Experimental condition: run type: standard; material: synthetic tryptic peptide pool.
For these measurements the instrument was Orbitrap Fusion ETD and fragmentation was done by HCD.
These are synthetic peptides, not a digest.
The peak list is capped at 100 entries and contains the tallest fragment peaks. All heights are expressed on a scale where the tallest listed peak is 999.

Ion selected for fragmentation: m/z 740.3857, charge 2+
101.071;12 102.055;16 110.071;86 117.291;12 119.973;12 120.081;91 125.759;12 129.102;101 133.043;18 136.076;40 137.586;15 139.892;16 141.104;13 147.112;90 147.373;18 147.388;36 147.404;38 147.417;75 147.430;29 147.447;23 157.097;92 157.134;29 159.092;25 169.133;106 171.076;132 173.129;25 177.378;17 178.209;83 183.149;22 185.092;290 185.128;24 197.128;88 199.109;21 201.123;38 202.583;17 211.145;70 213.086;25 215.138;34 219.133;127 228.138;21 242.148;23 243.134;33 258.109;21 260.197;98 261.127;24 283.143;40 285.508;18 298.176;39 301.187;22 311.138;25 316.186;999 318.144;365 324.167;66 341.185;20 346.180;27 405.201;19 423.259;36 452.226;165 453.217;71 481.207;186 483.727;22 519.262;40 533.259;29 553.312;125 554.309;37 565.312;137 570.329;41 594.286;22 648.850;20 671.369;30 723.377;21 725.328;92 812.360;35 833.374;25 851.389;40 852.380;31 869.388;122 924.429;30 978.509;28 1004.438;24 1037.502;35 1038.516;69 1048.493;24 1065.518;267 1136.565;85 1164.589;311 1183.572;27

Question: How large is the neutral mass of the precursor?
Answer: 1478.757 Da, i.e. (m/z − 1.00728) × 2.

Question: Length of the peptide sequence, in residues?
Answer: 14 residues.

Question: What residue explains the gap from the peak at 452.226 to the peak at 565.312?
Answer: Here the gap is 113.086, a match for leucine or isoleucine (L/I) with its residue mass of 113.084.

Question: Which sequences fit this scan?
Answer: SVHQIC(cam)SGPVVPSL 99%

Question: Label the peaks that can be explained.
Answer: y2 219.133 | y3 316.186 | b3 324.167 | b4 452.226 | b5 565.312 | b6 725.328 | b7 812.360 | b8 869.388 | b9^2+ 483.727 | b10 1065.518 | b10^2+ 533.259 | b11 1164.589 | y2-H2O 201.123 | y3-H2O 298.176 | b8-H2O 851.389 | b8-NH3 852.380 | b10-NH3 1048.493 | internal PS-CO 157.097 | internal PV-CO 169.133 | internal PS 185.092 | internal PV 197.128 | internal QI 242.148 | internal SGPV 341.185 | immonium Q 101.071 | immonium H 110.071 | immonium C(cam) 133.043

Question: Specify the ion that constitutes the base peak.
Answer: At m/z 316.186 the ion is y3, which denotes the last 3 residues (PSL), charge 1+.

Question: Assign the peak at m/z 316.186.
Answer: Peak at m/z 316.186, assigned y3: the last 3 residues (PSL), charge 1+.

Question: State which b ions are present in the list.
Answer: b3, b4, b5, b6, b7, b8, b9, b10 and b11.

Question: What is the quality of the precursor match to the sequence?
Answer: We calculate m/z 740.3849, so the error is +1.1 ppm.